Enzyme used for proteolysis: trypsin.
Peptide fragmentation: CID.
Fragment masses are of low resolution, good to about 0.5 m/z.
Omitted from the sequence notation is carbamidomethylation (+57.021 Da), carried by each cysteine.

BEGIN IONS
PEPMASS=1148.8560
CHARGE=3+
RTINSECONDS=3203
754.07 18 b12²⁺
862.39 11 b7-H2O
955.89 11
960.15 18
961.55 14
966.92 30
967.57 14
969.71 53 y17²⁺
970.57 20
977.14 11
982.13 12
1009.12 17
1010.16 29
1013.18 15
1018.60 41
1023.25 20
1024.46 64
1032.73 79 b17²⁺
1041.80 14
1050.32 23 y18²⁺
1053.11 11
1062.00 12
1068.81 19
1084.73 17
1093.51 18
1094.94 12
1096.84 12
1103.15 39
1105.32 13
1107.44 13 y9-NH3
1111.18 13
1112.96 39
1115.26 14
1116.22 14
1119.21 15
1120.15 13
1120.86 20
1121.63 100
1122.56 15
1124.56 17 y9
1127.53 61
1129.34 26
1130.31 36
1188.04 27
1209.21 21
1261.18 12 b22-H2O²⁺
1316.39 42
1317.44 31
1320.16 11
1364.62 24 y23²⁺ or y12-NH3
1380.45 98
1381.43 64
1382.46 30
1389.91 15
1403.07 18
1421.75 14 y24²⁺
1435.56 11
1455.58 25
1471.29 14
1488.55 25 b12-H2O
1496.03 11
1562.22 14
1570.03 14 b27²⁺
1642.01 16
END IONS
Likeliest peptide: ESEKENYLSEHCPPLHIP[Oxidation]GSMSEVQ[Deamidated]ELCK
Reliability: low
Alternative assignments: ESEKENYLSEHCPPLHIPGSM[Oxidation]SEVQELCK with an M+1 precursor (very low)
Precursor neutral mass: 3443.546 Da